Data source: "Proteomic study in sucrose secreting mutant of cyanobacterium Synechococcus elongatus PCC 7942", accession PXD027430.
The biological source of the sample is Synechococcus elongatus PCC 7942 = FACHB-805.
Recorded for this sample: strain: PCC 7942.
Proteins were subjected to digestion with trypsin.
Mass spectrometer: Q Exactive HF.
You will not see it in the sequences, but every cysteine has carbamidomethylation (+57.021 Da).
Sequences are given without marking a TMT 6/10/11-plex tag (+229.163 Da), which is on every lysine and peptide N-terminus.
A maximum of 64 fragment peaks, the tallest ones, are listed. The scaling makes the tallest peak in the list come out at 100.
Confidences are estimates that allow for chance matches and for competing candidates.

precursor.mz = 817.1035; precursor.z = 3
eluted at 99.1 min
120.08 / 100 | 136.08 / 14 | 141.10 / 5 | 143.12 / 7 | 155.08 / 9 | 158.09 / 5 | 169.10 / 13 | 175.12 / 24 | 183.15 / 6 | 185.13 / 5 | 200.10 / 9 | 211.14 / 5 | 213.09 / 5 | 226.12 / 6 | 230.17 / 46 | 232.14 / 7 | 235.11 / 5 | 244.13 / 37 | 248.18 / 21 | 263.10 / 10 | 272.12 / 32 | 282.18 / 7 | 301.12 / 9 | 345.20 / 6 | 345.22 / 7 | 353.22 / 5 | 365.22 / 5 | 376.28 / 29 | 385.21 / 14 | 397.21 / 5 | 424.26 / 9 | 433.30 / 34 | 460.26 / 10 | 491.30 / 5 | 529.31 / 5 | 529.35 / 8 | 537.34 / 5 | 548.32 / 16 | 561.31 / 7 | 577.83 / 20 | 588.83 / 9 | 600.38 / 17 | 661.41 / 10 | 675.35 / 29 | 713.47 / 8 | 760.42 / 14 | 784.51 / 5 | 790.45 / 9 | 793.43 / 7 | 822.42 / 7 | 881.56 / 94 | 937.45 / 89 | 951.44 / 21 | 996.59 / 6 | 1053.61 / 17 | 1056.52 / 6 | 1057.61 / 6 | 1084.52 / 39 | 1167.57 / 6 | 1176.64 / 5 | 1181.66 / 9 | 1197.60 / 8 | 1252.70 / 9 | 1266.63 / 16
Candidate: TETNFDFLAQGDPAIAAIIGR, probability 99%
Modified residues: only the fixed ones
Molecular formula: C107[13C]4H174N27[15N]O34
Explained intensity: 63%
Backbone bonds with an ion: 18 of 20
Protein's organism: Synechococcus elongatus
Marked peaks:
120.08 / 100 = immonium F | 136.08 / 14 = ? | 141.10 / 5 = internal PA-CO | 143.12 / 7 = ? | 155.08 / 9 = ? | 158.09 / 5 = y1-NH3 | 169.10 / 13 = internal PA | 175.12 / 24 = y1 | 183.15 / 6 = ? | 185.13 / 5 = internal LA | 200.10 / 9 = internal AQ | 211.14 / 5 = ? | 213.09 / 5 = internal DP | 226.12 / 6 = ? | 230.17 / 46 = cleaved tag | 232.14 / 7 = y2 | 235.11 / 5 = internal FD-CO | 244.13 / 37 = ? | 248.18 / 21 = ? | 263.10 / 10 = internal FD | 272.12 / 32 = ? | 282.18 / 7 = internal PAI | 301.12 / 9 = internal QGD | 345.20 / 6 = ? | 345.22 / 7 = y3 | 353.22 / 5 = internal PAIA | 365.22 / 5 = ? | 376.28 / 29 = ? | 385.21 / 14 = ? | 397.21 / 5 = internal DPAI | 424.26 / 9 = internal PAIAA | 433.30 / 34 = ? | 460.26 / 10 = b2 | 491.30 / 5 = ? | 529.31 / 5 = ? | 529.35 / 8 = y5 | 537.34 / 5 = internal PAIAAI | 548.32 / 16 = ? | 561.31 / 7 = b3 | 577.83 / 20 = ? | 588.83 / 9 = ? | 600.38 / 17 = y6 | 661.41 / 10 = ? | 675.35 / 29 = b4 | 713.47 / 8 = y7 | 760.42 / 14 = ? | 784.51 / 5 = y8 | 790.45 / 9 = ? | 793.43 / 7 = ? | 822.42 / 7 = b5 | 881.56 / 94 = y9 | 937.45 / 89 = b6 | 951.44 / 21 = ? | 996.59 / 6 = y10 | 1053.61 / 17 = y11 | 1056.52 / 6 = a7 | 1057.61 / 6 = ? | 1084.52 / 39 = b7 | 1167.57 / 6 = ? | 1176.64 / 5 = ? | 1181.66 / 9 = y12 | 1197.60 / 8 = b8 | 1252.70 / 9 = y13 | 1266.63 / 16 = ?